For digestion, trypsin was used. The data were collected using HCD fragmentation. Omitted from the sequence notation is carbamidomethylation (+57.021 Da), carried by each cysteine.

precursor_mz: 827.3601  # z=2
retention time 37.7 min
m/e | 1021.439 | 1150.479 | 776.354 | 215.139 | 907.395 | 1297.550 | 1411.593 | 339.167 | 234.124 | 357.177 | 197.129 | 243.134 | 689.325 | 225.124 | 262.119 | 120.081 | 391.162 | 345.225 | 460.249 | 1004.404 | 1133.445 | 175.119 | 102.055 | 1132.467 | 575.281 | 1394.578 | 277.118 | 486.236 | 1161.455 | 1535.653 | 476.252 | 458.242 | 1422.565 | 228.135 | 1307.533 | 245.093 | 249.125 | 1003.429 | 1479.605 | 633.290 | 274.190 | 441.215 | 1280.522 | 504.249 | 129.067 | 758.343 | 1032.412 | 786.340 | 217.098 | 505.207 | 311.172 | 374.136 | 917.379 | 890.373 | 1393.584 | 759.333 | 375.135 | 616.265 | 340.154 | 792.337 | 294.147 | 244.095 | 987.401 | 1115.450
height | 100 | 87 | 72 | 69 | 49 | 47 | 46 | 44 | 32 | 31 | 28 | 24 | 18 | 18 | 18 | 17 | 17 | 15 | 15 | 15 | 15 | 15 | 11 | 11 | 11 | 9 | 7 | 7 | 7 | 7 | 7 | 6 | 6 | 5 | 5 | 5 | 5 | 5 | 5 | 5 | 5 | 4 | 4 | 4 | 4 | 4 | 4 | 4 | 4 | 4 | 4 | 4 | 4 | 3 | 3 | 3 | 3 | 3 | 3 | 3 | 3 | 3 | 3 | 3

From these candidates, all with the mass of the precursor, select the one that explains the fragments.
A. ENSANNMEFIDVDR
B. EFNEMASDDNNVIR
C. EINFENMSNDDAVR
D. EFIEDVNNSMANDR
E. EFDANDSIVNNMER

(C)
Matched b and y ions by option: 5 for A, 4 for B, 17 for C, 3 for D and 3 for E.

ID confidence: 0.99
Fragment ions: {"175.119": "y1", "274.190": "y2", "345.225": "y3", "460.249": "y4", "575.281": "y5", "689.325": "y6", "776.354": "y7", "907.395": "y8", "1021.439": "y9", "1150.479": "y10", "1297.550": "y11", "1411.593": "y12", "243.134": "b2", "357.177": "b3", "504.249": "b4", "633.290": "b5", "1479.605": "b13", "758.343": "y7-H2O", "759.333": "y7-NH3", "890.373": "y8-NH3", "1003.429": "y9-H2O", "1004.404": "y9-NH3", "1132.467": "y10-H2O", "1133.445": "y10-NH3", "1280.522": "y11-NH3", "1393.584": "y12-H2O", "1394.578": "y12-NH3", "225.124": "b2-H2O", "339.167": "b3-H2O", "340.154": "b3-NH3", "486.236": "b4-H2O", "616.265": "b5-NH3", "102.055": "a1", "215.139": "a2", "476.252": "a4", "228.135": "int(IN)", "234.124": "int(NF-CO)", "244.095": "int(EN)", "249.125": "int(FE-CO)", "262.119": "int(NF)", "277.118": "int(FE)", "375.135": "int(ENM)", "391.162": "int(NFE)", "505.207": "int(NFEN)", "120.081": "immonium F"}